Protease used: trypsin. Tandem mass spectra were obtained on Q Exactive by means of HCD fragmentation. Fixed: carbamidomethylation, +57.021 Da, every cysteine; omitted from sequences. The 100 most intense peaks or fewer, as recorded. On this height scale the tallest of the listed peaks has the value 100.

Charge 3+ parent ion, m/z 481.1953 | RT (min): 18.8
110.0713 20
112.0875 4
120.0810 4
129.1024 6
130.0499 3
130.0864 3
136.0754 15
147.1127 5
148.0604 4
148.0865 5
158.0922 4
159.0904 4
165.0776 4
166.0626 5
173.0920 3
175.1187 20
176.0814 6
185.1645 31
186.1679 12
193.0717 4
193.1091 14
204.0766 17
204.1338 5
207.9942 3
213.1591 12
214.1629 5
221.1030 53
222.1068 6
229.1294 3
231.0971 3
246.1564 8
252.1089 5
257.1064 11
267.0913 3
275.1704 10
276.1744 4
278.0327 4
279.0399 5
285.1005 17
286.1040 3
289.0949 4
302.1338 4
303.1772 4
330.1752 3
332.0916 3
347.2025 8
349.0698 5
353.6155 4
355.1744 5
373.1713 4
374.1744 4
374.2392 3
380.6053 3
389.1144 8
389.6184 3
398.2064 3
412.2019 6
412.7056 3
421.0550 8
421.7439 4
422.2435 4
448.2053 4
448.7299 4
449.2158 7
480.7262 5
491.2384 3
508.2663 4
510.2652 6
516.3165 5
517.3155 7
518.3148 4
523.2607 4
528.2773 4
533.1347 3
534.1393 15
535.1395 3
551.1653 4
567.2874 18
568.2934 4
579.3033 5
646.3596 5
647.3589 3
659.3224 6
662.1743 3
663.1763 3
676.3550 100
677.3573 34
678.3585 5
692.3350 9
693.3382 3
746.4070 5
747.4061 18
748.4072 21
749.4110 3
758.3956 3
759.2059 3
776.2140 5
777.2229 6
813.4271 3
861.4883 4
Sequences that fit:
1) HNDLENVGYTAR with an iron(III) ion in place of three protons (+52.911 Da) (unlocalised) (75%)
Precursor neutral mass: 1440.564 Da
Peak assignments:
110.07  imm. H
112.09  imm. R-NH3
136.08  imm. Y
158.09  y1-NH3
175.12  y1
229.13  y2-NH3
246.16  y2
252.11  b2
330.18  y3-NH3
347.20  y3
510.27  y4
533.13  b4
567.29  y5
568.29  y5 isotope
662.17  b5
776.21  b6